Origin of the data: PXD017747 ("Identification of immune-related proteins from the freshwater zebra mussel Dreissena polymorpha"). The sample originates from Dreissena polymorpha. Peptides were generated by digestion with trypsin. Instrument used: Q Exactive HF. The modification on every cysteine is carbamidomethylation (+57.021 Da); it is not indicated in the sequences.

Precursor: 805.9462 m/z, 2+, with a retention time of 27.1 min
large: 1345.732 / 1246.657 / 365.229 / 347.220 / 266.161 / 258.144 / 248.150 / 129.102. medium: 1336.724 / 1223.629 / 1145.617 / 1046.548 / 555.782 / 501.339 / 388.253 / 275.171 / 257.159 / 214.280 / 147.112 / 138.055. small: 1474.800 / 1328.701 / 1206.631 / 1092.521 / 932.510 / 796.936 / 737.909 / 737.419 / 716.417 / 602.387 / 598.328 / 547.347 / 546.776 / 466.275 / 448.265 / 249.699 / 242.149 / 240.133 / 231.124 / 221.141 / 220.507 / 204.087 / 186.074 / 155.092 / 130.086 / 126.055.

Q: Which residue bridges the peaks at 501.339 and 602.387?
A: Gap: 101.048 | Match: threonine (T) | Residue mass: 101.048

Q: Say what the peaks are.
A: 129.102 (y1-H2O); 130.086 (y1-NH3); 147.112 (y1); 242.149 (int. LQ); 248.150 (b2-H2O); 257.159 (y2-H2O); 258.144 (y2-NH3); 266.161 (b2); 275.171 (y2); 347.220 (b3-H2O); 365.229 (b3); 388.253 (y3); 448.265 (b4-H2O); 466.275 (b4); 501.339 (y4); 546.776 (b10-H2O²⁺); 555.782 (b10²⁺); 602.387 (y5); 716.417 (y6); 737.419 (y13²⁺); 796.936 (prec-H2O²⁺); 932.510 (y8); 1046.548 (y9); 1145.617 (y10); 1206.631 (b11-NH3); 1223.629 (b11); 1246.657 (y11); 1328.701 (y12-NH3); 1336.724 (b12); 1345.732 (y12)

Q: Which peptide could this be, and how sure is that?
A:
  HKVTVNSENTLLQK (firm)

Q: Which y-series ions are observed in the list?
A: y1, y2, y3, y4, y5, y6, y8, y9, y10, y11, y12 and y13.

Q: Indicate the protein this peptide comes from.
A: NTR domain-containing protein (DPMN_187031, A0A9D4DN93), residues 1120 to 1133 (shared; other genes: 1).

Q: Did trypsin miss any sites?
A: 1 (after K2).